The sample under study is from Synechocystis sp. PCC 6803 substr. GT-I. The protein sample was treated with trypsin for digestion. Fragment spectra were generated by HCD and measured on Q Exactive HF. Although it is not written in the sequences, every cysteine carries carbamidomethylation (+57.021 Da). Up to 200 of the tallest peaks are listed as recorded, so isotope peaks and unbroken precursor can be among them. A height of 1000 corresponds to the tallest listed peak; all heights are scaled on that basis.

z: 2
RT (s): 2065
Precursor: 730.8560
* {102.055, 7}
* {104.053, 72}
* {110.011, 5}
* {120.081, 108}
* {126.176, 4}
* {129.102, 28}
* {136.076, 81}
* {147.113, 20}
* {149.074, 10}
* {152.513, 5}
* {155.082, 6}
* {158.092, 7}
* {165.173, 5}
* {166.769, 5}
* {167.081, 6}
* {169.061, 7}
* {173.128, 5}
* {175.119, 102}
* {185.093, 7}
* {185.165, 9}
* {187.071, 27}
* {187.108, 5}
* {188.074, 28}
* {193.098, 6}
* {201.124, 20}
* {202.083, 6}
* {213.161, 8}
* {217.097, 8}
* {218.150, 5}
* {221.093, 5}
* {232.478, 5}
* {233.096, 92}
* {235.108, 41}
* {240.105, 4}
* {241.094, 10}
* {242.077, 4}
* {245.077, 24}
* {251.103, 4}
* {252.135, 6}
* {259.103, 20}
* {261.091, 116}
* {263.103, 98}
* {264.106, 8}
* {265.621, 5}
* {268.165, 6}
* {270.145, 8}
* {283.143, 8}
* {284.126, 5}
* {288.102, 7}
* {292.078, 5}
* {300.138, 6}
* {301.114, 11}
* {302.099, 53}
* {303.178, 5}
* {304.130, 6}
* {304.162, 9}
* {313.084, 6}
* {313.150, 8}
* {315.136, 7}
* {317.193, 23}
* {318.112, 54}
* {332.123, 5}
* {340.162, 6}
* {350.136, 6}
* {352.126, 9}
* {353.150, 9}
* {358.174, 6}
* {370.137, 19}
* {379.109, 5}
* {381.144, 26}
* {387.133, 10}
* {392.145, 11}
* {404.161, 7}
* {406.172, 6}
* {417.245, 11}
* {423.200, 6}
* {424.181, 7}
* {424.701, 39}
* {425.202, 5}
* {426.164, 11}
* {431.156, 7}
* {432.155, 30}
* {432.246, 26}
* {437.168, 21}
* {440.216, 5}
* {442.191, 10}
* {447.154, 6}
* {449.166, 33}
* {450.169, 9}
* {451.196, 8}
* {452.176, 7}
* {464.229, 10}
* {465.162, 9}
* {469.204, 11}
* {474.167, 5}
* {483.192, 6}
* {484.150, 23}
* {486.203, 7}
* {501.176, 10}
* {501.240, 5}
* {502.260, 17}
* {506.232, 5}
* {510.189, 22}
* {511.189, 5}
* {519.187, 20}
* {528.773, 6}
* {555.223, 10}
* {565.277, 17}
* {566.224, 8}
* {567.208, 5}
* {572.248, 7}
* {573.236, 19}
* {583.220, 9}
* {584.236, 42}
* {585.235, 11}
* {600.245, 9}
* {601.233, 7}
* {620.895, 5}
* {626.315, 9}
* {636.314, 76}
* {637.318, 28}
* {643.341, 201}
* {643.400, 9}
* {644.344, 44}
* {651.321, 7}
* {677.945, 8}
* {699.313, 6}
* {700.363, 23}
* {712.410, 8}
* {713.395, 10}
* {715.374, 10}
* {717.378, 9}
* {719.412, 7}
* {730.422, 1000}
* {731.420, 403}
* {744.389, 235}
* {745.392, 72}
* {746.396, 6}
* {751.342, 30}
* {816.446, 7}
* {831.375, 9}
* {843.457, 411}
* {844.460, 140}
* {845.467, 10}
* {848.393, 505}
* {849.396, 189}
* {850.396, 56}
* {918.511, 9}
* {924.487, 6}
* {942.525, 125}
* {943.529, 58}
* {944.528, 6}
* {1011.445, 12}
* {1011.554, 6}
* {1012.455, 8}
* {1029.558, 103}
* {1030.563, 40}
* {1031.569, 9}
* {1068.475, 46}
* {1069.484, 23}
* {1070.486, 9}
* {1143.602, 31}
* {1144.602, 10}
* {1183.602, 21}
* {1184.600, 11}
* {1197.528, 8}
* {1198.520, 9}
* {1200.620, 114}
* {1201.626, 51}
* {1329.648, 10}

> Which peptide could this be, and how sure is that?
MEGNSVVTPEIER
How sure: 99%

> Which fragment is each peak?
843.457 [y7] | 744.389 [y6] | 643.341 [y5] | 844.460 [y7 13C] | 942.525 [y8] | 261.091 [b2] | 1200.620 [y11] | 1029.558 [y9] | 175.119 [y1] | 233.096 [a2] | 104.053 [Imm-M] | 745.392 [y6 13C] | 943.529 [y8 13C] | 318.112 [b3] | 1201.626 [y11 13C] | 644.344 [y5 13C] | 1030.563 [y9 13C] | 1143.602 [y10] | 432.155 [b4] | 187.071 [internal EG] | 1183.602 [y11-NH3] | 201.124 [internal VT] | 259.103 [internal GNS] | 519.187 [b5] | 417.245 [y3] | 1184.600 [y11-NH3 13C] | 301.114 [internal EGN] | 241.094 [internal GNS-H2O] | 1144.602 [y10 13C] | 845.467 [y7 13C2] | 501.176 [b5-H2O] | 600.245 [b6-H2O] | 1031.569 [y9 13C2] | 304.162 [y2] | 626.315 [y5-NH3] | 158.092 [y1-NH3] | 169.061 [internal EG-H2O] | 404.161 [a4] | 102.055 [Imm-E] | 601.233 [b6-NH3] | 1011.554 [y9-H2O] | 202.083 [internal NS] | 699.313 [b7-H2O] | 944.528 [y8 13C2] | 358.174 [internal GNSV] | 746.396 [y6 13C2] | 173.128 [internal VT-CO] | 187.108 [internal SV]

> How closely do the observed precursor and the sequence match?
Calculated m/z: 730.8561; error: -0.2 ppm.